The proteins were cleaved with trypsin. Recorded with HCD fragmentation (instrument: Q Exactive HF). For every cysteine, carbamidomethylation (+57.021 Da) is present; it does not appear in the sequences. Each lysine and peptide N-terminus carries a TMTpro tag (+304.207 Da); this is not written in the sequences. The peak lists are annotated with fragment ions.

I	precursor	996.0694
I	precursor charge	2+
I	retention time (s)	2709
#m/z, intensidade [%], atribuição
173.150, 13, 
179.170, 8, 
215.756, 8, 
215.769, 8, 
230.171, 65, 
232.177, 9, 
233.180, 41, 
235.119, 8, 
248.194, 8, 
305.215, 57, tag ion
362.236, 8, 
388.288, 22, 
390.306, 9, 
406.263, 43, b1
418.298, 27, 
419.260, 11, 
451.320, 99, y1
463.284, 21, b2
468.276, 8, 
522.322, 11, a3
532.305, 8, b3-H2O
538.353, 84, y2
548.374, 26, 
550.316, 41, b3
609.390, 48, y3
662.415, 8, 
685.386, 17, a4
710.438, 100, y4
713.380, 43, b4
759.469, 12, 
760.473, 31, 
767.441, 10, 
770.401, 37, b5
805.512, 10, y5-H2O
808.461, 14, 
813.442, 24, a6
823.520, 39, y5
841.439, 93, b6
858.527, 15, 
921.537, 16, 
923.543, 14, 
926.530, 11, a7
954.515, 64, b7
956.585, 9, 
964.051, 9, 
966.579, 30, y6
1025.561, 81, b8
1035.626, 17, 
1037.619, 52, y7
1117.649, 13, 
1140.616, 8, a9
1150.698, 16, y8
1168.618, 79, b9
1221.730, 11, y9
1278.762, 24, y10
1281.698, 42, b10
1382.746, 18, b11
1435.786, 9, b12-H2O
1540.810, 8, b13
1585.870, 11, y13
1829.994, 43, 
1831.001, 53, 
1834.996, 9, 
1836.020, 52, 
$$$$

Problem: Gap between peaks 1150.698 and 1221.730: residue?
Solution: The difference is 71.032, which corresponds to alanine (A), residue mass 71.037.

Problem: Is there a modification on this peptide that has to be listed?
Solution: Yes. To report: methylation on E9.

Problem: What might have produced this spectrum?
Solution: TGSYGALAE[Methyl]ITASK
Posterior probability: 90%